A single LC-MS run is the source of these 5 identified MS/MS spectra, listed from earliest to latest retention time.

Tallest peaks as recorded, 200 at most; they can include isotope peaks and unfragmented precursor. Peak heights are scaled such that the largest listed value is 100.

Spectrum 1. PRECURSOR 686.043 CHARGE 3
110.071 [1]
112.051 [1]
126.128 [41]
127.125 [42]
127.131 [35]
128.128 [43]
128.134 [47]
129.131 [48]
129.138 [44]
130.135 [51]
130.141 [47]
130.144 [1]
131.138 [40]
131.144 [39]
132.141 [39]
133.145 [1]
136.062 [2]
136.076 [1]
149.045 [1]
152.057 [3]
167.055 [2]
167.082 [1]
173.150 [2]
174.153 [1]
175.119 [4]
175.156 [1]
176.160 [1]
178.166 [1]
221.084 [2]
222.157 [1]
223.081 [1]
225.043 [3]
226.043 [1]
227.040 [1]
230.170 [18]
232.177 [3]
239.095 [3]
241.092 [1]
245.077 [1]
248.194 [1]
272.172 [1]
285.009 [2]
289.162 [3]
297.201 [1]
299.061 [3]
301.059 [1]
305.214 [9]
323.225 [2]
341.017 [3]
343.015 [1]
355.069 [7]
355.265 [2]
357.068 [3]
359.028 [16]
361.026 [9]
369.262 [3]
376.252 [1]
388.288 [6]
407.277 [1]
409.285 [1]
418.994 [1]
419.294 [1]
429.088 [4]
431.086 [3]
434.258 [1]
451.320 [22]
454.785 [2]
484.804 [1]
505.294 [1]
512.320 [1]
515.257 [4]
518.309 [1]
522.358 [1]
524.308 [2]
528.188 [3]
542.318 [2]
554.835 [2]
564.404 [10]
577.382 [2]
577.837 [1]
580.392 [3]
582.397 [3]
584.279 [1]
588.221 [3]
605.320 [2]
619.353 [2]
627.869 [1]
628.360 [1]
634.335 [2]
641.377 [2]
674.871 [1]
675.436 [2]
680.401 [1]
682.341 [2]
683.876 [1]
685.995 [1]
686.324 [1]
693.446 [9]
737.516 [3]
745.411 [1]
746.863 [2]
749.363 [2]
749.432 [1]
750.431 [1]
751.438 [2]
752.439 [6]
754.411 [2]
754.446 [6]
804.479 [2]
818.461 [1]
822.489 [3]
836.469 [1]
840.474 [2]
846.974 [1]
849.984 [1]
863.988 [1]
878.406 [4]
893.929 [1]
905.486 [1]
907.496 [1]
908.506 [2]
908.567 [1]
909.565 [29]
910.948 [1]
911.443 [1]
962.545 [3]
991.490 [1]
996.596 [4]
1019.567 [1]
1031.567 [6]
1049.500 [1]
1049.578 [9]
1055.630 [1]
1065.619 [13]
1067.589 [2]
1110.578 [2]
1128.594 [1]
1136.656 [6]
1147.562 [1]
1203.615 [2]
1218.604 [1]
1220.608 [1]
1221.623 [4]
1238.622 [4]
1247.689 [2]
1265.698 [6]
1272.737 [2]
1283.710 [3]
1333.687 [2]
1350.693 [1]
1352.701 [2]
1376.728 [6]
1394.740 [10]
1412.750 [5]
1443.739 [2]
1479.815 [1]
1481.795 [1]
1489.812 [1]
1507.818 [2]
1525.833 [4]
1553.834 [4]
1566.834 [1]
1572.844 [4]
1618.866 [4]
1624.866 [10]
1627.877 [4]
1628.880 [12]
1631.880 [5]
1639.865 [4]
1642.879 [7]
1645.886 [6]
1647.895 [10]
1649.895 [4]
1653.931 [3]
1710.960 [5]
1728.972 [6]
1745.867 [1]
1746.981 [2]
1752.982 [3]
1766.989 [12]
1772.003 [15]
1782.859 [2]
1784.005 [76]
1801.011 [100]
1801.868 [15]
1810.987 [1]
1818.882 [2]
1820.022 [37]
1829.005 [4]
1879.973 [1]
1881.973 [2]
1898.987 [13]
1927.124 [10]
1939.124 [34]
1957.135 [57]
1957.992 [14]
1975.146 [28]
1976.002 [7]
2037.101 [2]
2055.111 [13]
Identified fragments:
  126.128 reporter ion
  127.125 reporter ion
  127.131 reporter ion
  128.128 reporter ion
  128.134 reporter ion
  129.131 reporter ion
  129.138 reporter ion
  130.135 reporter ion
  130.141 reporter ion
  130.144 reporter ion
  131.138 reporter ion
  131.144 reporter ion
  132.141 reporter ion
  133.145 reporter ion
  305.214 intact tag
  369.262 b_1^2
  451.320 y_1
  564.404 y_2
  675.436 y_3-H2O
  682.341 b_7^2
  693.446 y_3
  737.516 b_1
  746.863 b_8^2
  754.411 b_9-H3PO4^2
  804.479 y_4-H2O
  822.489 y_4
  909.565 b_3
  962.545 y_6-H3PO4
  996.596 b_4
  1049.578 y_7-H3PO4
  1065.619 b_5-H3PO4
  1136.656 b_6-H3PO4
  1147.562 y_7
  1221.623 y_9-H3PO4
  1265.698 b_7-H3PO4
  1394.740 b_8-H3PO4
  1507.818 b_9-H3PO4
Hits: {"[TMTpro]-K[TMTpro]GDSS[Phospho]AEELK[TMTpro]": "fairly high"}

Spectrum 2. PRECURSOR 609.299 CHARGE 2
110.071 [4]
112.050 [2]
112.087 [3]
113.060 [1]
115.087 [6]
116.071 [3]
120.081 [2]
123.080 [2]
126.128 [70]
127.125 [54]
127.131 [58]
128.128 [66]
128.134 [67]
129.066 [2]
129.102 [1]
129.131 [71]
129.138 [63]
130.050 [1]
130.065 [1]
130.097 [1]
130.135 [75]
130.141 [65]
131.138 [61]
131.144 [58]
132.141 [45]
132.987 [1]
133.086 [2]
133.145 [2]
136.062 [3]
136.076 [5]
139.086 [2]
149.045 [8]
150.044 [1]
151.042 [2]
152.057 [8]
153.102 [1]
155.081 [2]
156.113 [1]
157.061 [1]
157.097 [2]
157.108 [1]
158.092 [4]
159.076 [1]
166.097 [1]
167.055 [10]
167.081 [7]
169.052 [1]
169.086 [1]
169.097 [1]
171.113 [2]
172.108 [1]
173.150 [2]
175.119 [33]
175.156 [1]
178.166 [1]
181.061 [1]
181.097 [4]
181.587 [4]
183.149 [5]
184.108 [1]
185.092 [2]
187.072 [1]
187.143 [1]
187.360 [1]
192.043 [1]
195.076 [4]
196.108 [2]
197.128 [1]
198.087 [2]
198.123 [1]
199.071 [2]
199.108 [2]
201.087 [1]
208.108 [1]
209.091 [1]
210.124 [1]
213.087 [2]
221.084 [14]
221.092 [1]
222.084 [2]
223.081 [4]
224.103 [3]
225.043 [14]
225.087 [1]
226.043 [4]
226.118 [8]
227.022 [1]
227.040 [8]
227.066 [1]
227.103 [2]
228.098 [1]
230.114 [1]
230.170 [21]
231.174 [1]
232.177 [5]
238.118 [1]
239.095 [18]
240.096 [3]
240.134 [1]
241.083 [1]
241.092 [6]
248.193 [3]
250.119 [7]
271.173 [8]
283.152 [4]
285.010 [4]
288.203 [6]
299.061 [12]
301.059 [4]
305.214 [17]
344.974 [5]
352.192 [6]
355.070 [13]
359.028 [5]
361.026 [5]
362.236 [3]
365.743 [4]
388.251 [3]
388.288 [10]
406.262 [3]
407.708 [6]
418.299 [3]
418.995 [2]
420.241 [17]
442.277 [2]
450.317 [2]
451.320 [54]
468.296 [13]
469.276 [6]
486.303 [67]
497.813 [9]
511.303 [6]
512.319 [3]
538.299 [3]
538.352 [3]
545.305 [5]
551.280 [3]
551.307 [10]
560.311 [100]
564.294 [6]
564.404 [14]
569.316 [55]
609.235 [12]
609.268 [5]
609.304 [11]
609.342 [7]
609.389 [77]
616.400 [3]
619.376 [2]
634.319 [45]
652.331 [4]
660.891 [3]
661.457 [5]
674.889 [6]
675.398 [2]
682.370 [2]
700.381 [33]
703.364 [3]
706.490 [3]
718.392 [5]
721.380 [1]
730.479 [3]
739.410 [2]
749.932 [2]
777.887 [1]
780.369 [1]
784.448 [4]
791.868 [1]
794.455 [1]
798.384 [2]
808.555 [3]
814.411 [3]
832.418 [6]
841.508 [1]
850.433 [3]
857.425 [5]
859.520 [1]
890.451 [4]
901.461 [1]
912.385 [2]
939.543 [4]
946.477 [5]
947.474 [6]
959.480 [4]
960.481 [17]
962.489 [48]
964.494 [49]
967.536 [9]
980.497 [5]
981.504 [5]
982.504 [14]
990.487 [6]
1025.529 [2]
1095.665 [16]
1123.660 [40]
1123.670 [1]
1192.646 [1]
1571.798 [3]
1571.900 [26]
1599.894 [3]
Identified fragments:
  112.087 immonium R-NH3
  126.128 reporter ion
  127.125 reporter ion
  127.131 reporter ion
  128.128 reporter ion
  128.134 reporter ion
  129.131 reporter ion
  129.138 reporter ion
  130.135 reporter ion
  130.141 reporter ion
  131.138 reporter ion
  131.144 reporter ion
  132.141 reporter ion
  133.145 reporter ion
  157.108 y_1-H2O
  158.092 y_1-NH3
  175.119 y_1
  288.203 y_2
  305.214 intact tag
  420.241 b_1
  468.296 y_4-H2O
  469.276 y_4-NH3
  486.303 y_4
  551.280 b_2
  560.311 precursor-H3PO4^2
  609.304 precursor^2
  634.319 b_3-H3PO4
  700.381 y_6-H3PO4
  832.418 b_5-H3PO4
  912.385 b_5-H2O
Hits: {"[TMTpro]-DMT[Phospho]PTIR": "high"}

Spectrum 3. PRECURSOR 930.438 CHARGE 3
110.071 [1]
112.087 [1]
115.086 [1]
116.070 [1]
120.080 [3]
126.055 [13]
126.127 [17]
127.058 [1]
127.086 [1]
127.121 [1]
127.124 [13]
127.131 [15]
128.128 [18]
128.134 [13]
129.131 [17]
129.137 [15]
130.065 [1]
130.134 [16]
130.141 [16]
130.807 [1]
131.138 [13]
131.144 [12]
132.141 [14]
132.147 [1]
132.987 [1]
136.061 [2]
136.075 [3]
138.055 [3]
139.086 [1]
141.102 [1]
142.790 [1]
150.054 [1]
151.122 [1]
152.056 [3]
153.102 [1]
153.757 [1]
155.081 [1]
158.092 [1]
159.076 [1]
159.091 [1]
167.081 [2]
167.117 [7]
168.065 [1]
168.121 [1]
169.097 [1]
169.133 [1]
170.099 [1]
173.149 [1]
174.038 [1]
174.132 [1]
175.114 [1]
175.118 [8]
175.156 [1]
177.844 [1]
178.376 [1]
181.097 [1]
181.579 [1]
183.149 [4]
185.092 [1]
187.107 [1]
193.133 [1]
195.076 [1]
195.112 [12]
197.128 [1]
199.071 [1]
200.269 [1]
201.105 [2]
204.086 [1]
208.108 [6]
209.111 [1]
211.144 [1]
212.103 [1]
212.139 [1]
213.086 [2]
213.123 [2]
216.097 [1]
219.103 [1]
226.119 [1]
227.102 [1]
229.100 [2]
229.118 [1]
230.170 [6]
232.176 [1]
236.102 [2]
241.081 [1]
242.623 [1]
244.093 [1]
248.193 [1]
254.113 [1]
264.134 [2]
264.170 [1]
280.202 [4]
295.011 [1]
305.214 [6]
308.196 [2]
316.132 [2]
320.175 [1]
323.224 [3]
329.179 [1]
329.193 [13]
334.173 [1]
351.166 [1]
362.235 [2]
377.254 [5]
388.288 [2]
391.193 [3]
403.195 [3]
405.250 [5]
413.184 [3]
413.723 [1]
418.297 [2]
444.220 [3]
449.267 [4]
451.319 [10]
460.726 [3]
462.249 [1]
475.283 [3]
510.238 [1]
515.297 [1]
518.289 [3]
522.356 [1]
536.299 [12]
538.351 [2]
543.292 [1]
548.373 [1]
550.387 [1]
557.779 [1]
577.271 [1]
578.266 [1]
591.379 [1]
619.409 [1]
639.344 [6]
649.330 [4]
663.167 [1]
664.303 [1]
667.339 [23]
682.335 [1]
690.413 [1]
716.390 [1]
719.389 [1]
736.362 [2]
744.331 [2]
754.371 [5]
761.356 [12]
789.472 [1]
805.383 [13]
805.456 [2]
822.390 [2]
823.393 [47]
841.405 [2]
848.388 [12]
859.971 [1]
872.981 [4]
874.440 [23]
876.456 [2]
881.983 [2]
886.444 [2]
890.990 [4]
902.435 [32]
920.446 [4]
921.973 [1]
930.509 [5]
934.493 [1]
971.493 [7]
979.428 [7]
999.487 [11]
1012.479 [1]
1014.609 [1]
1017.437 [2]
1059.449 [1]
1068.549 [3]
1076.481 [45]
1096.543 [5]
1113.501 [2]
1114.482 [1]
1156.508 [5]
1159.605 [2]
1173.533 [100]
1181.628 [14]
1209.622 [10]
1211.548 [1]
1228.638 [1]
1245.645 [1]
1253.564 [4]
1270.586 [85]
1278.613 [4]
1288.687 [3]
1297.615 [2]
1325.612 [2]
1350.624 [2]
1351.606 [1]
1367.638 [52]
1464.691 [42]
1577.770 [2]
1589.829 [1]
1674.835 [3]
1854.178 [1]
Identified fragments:
  112.087 immonium R-NH3
  126.127 reporter ion
  127.121 reporter ion
  127.124 reporter ion
  127.131 reporter ion
  128.128 reporter ion
  128.134 reporter ion
  129.131 reporter ion
  129.137 reporter ion
  130.134 reporter ion
  130.141 reporter ion
  131.138 reporter ion
  131.144 reporter ion
  132.141 reporter ion
  132.147 reporter ion
  158.092 y_1-NH3
  159.091 immonium W
  167.081 SP-H2O internal
  167.117 PP-CO internal
  168.121 PP-CO internal M+1
  175.118 y_1
  183.149 PL-CO internal
  185.092 SP internal
  195.112 PP internal
  201.105 PM-CO internal
  211.144 PL internal
  229.100 PM internal
  305.214 intact tag
  308.196 PPL internal
  316.132 PMS internal
  362.235 b_1
  391.193 y_3
  405.250 PPPL internal
  413.184 PPMS internal
  449.267 b_2
  510.238 PPPMS internal
  518.289 b_3-H2O
  536.299 b_3
  577.271 y_4
  578.266 y_10-H2O^2
  639.344 a_4
  649.330 b_4-H2O
  664.303 y_5
  667.339 b_4
  736.362 b_5-H2O
  744.331 y_6-NH3
  754.371 b_5
  761.356 y_6
  823.393 b_6-H3PO4
  848.388 y_7
  886.444 y_16^2
  920.446 b_7-H3PO4
  979.428 y_8
  1059.449 y_9-NH3
  1076.481 y_9
  1156.508 y_10-NH3
  1173.533 y_10
  1253.564 y_11-NH3
  1270.586 y_11
  1297.615 a_10
  1325.612 b_10
  1350.624 y_12-NH3
  1367.638 y_12
  1464.691 y_13
  1577.770 y_14
  1674.835 y_15
Hits: {"[TMTpro]-GSSMSS[Phospho]PPPLPPPPPMSPSWSER": "high"}

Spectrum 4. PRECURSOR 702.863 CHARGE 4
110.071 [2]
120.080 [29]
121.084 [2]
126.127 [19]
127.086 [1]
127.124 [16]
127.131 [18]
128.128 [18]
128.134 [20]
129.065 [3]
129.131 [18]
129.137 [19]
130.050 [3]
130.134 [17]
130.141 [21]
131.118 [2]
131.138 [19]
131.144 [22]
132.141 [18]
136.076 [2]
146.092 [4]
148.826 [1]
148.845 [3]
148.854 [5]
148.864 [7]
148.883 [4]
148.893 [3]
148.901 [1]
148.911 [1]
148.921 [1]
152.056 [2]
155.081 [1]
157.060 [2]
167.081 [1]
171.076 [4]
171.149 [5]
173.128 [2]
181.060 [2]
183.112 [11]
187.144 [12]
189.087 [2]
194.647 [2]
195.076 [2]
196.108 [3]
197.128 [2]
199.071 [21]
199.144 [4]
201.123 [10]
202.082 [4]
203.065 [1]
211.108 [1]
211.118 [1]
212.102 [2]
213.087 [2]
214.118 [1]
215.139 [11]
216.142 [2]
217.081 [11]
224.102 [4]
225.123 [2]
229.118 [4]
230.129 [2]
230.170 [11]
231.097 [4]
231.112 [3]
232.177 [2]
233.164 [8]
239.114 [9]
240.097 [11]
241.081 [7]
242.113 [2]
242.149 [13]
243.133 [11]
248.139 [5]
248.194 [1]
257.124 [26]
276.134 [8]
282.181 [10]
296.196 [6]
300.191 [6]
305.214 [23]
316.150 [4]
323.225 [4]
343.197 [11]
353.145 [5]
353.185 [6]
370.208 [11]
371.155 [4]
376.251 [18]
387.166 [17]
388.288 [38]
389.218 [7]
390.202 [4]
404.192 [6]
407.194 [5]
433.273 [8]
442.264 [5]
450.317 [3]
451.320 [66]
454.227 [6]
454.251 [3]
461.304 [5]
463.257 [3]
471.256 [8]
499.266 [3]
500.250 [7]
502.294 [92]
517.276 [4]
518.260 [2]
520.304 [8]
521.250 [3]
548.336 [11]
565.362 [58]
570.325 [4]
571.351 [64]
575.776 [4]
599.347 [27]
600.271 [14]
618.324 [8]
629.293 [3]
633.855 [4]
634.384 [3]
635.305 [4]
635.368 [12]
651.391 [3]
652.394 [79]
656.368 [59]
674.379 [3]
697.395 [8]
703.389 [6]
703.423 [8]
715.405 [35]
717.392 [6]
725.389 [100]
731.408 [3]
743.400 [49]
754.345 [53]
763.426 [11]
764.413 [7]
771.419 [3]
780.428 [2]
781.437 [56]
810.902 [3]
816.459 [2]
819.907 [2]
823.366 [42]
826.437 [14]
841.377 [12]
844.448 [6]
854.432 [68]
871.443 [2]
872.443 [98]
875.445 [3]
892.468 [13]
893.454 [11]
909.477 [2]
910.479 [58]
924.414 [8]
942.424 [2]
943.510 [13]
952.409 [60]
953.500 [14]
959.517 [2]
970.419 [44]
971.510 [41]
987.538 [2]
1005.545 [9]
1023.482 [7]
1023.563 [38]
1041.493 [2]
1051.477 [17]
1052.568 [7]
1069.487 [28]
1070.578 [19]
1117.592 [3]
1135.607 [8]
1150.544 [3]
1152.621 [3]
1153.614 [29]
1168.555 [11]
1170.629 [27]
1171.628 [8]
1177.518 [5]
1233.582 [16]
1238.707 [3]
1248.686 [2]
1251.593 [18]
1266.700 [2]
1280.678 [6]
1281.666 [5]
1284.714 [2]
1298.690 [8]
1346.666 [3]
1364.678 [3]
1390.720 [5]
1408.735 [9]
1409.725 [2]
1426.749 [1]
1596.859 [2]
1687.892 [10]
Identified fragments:
  120.080 immonium F
  121.084 immonium F M+1
  126.127 reporter ion
  127.086 PG-CO internal
  127.124 reporter ion
  127.131 reporter ion
  128.128 reporter ion
  128.134 reporter ion
  129.131 reporter ion
  129.137 reporter ion
  130.134 reporter ion
  130.141 reporter ion
  131.138 reporter ion
  131.144 reporter ion
  132.141 reporter ion
  155.081 PG internal
  171.149 VV-CO internal
  173.128 VT-CO internal
  183.112 VT-H2O internal
  187.144 TL-CO internal
  189.087 SE-CO internal
  197.128 TL-H2O internal
  199.071 SE-H2O internal
  199.144 VV internal
  201.123 VT internal
  202.082 SN internal
  211.108 EV-H2O internal
  215.139 TL internal
  216.142 TL internal M+1
  217.081 SE internal
  224.102 PGS-H2O internal
  225.123 LE-H2O internal
  229.118 EV internal
  242.113 PGS internal
  242.149 LQ internal
  243.133 LE internal
  248.139 QF-CO internal
  257.124 QQ internal
  276.134 QF internal
  282.181 VVT-H2O internal
  300.191 VVT internal
  305.214 intact tag
  316.150 SEV internal
  343.197 TLQ internal
  370.208 LQQ internal
  371.155 PGSE internal
  376.251 b_1
  389.218 QFL internal
  390.202 FLE internal
  404.192 QQF internal
  433.273 b_2
  442.264 VTLQ internal
  451.320 y_1
  471.256 TLQQ internal
  502.294 b_3-H3PO4
  517.276 LQQF internal
  518.260 QFLE internal
  548.336 y_2-NH3
  565.362 y_2
  599.347 b_4-H3PO4
  600.271 b_3
  634.384 y_3-H2O
  635.368 y_3-NH3
  652.394 y_3
  656.368 b_5-H3PO4
  743.400 b_6-H3PO4
  754.345 b_5
  763.426 y_4-H2O
  764.413 y_4-NH3
  781.437 y_4
  823.366 b_6-H2O
  841.377 b_6
  872.443 b_7-H3PO4
  892.468 y_5-H2O
  893.454 y_5-NH3
  910.479 y_5
  942.424 a_7
  952.409 b_7-H2O
  970.419 b_7
  971.510 b_8-H3PO4
  1005.545 y_6-H2O
  1023.563 y_6
  1041.493 a_8
  1051.477 b_8-H2O
  1069.487 b_8
  1070.578 b_9-H3PO4
  1150.544 b_9-H2O
  1152.621 y_7-H2O
  1153.614 y_7-NH3
  1168.555 b_9
  1170.629 y_7
  1171.628 y_7 M+1
  1251.593 b_10-H2O
  1280.678 y_8-H2O
  1281.666 y_8-NH3
  1284.714 b_11-H3PO4
  1298.690 y_8
  1364.678 b_11-H2O
  1408.735 y_9-H2O
  1426.749 y_9
  1687.892 b_14-H3PO4
Hits: {"[TMTpro]-AGS[Phospho]PGSEVVTLQQFLEESNK[TMTpro]": "high"}

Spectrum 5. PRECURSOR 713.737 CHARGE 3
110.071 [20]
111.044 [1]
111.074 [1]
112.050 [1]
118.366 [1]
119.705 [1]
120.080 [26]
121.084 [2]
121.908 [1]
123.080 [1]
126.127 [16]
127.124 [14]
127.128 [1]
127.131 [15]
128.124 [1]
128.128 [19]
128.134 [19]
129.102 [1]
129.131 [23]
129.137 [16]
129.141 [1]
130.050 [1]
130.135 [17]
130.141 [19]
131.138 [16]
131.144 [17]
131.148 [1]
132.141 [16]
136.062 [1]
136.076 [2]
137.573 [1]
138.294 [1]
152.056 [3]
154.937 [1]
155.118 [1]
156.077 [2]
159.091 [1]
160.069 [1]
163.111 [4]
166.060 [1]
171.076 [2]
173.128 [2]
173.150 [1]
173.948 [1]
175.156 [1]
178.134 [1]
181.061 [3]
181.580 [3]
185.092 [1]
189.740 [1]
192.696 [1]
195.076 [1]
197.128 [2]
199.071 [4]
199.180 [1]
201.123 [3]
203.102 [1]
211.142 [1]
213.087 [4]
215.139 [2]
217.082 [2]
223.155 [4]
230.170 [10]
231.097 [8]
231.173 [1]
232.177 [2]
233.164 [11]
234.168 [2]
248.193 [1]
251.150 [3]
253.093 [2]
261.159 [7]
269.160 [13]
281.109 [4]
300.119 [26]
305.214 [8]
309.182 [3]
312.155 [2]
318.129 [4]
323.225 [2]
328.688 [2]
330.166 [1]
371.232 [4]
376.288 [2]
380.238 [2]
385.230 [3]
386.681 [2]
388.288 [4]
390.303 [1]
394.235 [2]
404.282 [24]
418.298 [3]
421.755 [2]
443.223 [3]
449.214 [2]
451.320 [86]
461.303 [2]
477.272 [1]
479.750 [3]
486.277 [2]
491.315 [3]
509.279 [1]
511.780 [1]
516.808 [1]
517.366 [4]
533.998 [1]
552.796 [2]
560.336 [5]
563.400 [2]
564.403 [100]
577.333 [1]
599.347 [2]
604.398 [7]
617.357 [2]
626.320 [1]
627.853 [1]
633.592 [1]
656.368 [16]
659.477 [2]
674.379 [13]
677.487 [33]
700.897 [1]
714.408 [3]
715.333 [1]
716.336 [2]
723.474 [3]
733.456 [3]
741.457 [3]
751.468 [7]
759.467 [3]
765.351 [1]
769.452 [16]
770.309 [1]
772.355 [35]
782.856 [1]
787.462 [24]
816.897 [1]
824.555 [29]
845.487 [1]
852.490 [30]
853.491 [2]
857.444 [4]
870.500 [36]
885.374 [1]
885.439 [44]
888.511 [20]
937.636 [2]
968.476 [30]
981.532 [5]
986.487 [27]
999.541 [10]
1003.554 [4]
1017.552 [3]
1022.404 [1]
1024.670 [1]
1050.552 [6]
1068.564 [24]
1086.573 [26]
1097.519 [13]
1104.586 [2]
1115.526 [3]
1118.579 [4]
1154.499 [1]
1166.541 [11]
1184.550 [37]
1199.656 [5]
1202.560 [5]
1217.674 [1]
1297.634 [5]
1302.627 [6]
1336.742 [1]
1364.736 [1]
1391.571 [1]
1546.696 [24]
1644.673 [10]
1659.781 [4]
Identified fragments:
  120.080 immonium F
  121.084 immonium F M+1
  126.127 reporter ion
  127.124 reporter ion
  127.128 reporter ion
  127.131 reporter ion
  128.124 reporter ion
  128.128 reporter ion
  128.134 reporter ion
  129.131 reporter ion
  129.137 reporter ion
  129.141 reporter ion
  130.135 reporter ion
  130.141 reporter ion
  131.138 reporter ion
  131.144 reporter ion
  131.148 reporter ion
  132.141 reporter ion
  173.128 SL-CO internal
  197.128 LT-H2O internal
  199.071 ES-H2O internal
  201.123 SL internal
  203.102 TE-CO internal
  213.087 TE-H2O internal
  215.139 LT internal
  217.082 ES internal
  231.097 TE internal
  233.164 LF-CO internal
  234.168 LF-CO internal M+1
  261.159 LF internal
  300.119 TES-H2O internal
  305.214 intact tag
  312.155 ESL-H2O internal
  318.129 TES internal
  330.166 ESL internal
  376.288 a_1
  404.282 b_1
  451.320 y_1
  491.315 b_2
  560.336 b_3-H3PO4
  564.403 y_2
  617.357 b_4-H3PO4
  659.477 y_3-H2O
  674.379 b_5-H3PO4
  677.487 y_3
  772.355 b_5
  787.462 b_6-H3PO4
  824.555 y_4
  857.444 a_6
  885.439 b_6
  888.511 b_7-H3PO4
  937.636 y_5
  968.476 b_7-H2O
  986.487 b_7
  1017.552 b_8-H3PO4
  1024.670 y_6
  1097.519 b_8-H2O
  1104.586 b_9-H3PO4
  1115.526 b_8
  1184.550 b_9-H2O
  1202.560 b_9
  1217.674 b_10-H3PO4
  1297.634 b_10-H2O
  1364.736 b_11-H3PO4
Hits: {"[TMTpro]-VSS[Phospho]GGLTESLFILK[TMTpro]": "fairly high"}

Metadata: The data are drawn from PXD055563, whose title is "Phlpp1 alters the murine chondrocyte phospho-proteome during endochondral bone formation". Taxonomy: Mus musculus. Experimental condition: material: chondrocytes; extract: phosphopeptide enriched (Fe-NTA); fraction: 10. Enzyme: trypsin. Acquired on Orbitrap Fusion Lumos.